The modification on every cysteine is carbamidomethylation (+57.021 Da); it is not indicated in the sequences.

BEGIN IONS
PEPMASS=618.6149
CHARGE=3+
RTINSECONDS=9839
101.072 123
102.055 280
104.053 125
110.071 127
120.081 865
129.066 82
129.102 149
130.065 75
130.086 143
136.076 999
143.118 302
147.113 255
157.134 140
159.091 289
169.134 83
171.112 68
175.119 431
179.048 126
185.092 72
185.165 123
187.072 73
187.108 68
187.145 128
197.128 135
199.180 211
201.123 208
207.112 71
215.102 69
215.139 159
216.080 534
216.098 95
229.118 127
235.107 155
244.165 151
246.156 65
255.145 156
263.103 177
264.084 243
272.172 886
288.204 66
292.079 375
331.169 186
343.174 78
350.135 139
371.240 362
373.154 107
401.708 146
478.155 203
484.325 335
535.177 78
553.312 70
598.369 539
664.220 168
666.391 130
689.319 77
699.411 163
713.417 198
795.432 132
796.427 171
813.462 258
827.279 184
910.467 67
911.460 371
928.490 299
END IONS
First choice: CMWGEYVDNTNLVPR (confidence 0.99)
PTMs: only the fixed ones
Calculated monoisotopic mass: 1852.8236 Da
Intensity explained: 59%
Protein's organism: Homo sapiens
Fragment matches:
- 136.076: immonium Y
- 272.172: y2
- 598.369: y5
- 175.119: y1
- 292.079: b2
- 911.460: y8-NH3
- 371.240: y3
- 484.325: y4
- 928.490: y8
- 159.091: immonium W
- 102.055: immonium E
- 813.462: y7
- 264.084: a2
- 478.155: b3
- 827.279: b6
- 796.427: y7-NH3
- 664.220: b5
- 699.411: y6
- 255.145: y2-NH3
- 350.135: internal-GEY
- 197.128: internal-VP
- 795.432: y7-H2O
- 104.053: immonium M
- 373.154: internal-WGE
- 216.098: internal-NT
- 169.134: internal-VP-CO
- 535.177: b4
- 187.072: internal-GE
- 215.102: internal-VD
- 187.108: internal-VD-CO
- 910.467: y8-H2O

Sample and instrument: Source organism: Homo sapiens. Conditions of this sample: material: colorectal tissue, microdissected cells (FFPE); clinical group: cancer. The spectra were recorded with HCD fragmentation.